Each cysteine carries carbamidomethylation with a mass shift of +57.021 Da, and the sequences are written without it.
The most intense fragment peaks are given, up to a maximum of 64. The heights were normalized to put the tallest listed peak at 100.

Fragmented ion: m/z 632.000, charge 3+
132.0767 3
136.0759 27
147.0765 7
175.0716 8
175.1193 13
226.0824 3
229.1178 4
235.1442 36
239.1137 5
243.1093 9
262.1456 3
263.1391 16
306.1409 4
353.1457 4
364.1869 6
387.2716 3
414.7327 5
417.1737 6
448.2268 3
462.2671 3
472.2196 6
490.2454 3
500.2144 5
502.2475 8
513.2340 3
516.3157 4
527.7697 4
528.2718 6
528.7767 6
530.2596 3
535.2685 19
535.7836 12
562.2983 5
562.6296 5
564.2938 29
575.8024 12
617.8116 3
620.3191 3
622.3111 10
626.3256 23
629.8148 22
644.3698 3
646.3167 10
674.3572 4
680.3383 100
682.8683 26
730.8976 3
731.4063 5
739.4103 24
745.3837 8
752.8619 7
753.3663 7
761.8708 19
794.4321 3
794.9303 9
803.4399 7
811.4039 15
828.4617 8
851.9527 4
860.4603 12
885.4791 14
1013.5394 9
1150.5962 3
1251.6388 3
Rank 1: SSNQLITHQGPSQELVR
Confidence: 0.99
Other candidates: nothing close
Formula: C79H132N26O28; Share of listed intensity explained: 34%; Protein match: FERM domain containing protein (WBGene00099205, A0A2A6BVE8); Protein's organism: Pristionchus pacificus; Stretches of unproven order: L15-V16
Annotation:
132.0767 3 unassigned
136.0759 27 unassigned
147.0765 7 a2
175.0716 8 b2
175.1193 13 y1
226.0824 3 unassigned
229.1178 4 unassigned
235.1442 36 unassigned
239.1137 5 unassigned
243.1093 9 unassigned
262.1456 3 unassigned
263.1391 16 unassigned
306.1409 4 unassigned
353.1457 4 unassigned
364.1869 6 unassigned
387.2716 3 y3
414.7327 5 y7++
417.1737 6 b4
448.2268 3 unassigned
462.2671 3 unassigned
472.2196 6 unassigned
490.2454 3 unassigned
500.2144 5 unassigned
502.2475 8 unassigned
513.2340 3 b5-NH3
516.3157 4 y4
527.7697 4 unassigned
528.2718 6 unassigned
528.7767 6 unassigned
530.2596 3 b5
535.2685 19 unassigned
535.7836 12 unassigned
562.2983 5 unassigned
562.6296 5 unassigned
564.2938 29 unassigned
575.8024 12 y10++
617.8116 3 y11-NH3++
620.3191 3 unassigned
622.3111 10 unassigned
626.3256 23 y11++
629.8148 22 unassigned
644.3698 3 y5
646.3167 10 unassigned
674.3572 4 y12-NH3++
680.3383 100 unassigned
682.8683 26 y12++
730.8976 3 y13-NH3++
731.4063 5 y6
739.4103 24 y13++
745.3837 8 unassigned
752.8619 7 unassigned
753.3663 7 unassigned
761.8708 19 unassigned
794.4321 3 y14-H2O++
794.9303 9 y14-NH3++
803.4399 7 y14++
811.4039 15 unassigned
828.4617 8 y7
851.9527 4 y15-NH3++
860.4603 12 y15++
885.4791 14 y8
1013.5394 9 y9
1150.5962 3 y10
1251.6388 3 y11

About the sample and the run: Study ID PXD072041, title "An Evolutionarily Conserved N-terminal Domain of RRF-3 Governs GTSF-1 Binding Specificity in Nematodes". The study's record names Caenorhabditis briggsae and Pristionchus pacificus. Experimental condition: material: whole animals (gravid adults); genotype: wild type; treatment: IgG control (rabbit IgG); time: adult; extract: immunoprecipitation. Proteolysis was carried out with trypsin. MS/MS on Q Exactive Plus, fragmentation by HCD.